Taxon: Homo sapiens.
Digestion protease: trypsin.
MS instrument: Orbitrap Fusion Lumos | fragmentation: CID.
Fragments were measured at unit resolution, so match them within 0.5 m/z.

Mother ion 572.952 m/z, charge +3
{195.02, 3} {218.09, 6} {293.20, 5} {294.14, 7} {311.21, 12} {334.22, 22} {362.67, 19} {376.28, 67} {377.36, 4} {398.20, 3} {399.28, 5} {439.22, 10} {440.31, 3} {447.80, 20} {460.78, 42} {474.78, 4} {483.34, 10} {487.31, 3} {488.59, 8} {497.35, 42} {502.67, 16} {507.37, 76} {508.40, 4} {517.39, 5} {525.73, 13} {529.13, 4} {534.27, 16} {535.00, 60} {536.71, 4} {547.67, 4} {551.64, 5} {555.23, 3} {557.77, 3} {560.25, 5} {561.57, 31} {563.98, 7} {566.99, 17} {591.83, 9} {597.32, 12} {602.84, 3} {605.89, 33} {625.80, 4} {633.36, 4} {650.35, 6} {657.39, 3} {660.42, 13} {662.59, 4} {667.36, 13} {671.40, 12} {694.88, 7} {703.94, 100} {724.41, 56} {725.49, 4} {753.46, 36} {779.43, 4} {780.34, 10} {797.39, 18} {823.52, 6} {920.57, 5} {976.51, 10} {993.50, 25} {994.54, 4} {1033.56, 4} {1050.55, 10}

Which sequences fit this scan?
{"NPVSDHFPVGC[+57.0215]MK[+229.1629]": 0.99}

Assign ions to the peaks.
293.20 → b3-H2O
294.14 → b3-NH3
311.21 → b3
334.22 → y3²⁺
362.67 → y4²⁺
376.28 → y1
377.36 → y1 13C
398.20 → b4
399.28 → b7²⁺
447.80 → b8²⁺
460.78 → y6²⁺
497.35 → b9²⁺
502.67 → y11³⁺
507.37 → y2
508.40 → y2 13C
525.73 → b10²⁺
534.27 → y7²⁺
566.99 → precursor-H2O³⁺
602.84 → y8²⁺
605.89 → b11²⁺
660.42 → y9²⁺
667.36 → y3
671.40 → b12²⁺
694.88 → y10-H2O²⁺
703.94 → y10²⁺
724.41 → y4
725.49 → y4 13C
753.46 → y11²⁺
779.43 → b7-H2O
780.34 → b7-NH3
797.39 → b7
823.52 → y5
920.57 → y6
976.51 → b9-NH3
993.50 → b9
994.54 → b9 13C
1050.55 → b10

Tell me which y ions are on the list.
y1, y2, y3, y4, y5, y6, y7, y8, y9, y10 and y11.

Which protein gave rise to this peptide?
Ribosomal RNA small subunit methyltransferase NEP1 (EMG1, Q92979), residues 161 to 173.

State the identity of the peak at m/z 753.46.
Ion y11²⁺ is the peak at m/z 753.46: the last 11 residues (VSDHFPVGCMK), charge 2+.

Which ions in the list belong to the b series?
b3, b4, b7, b8, b9, b10, b11 and b12.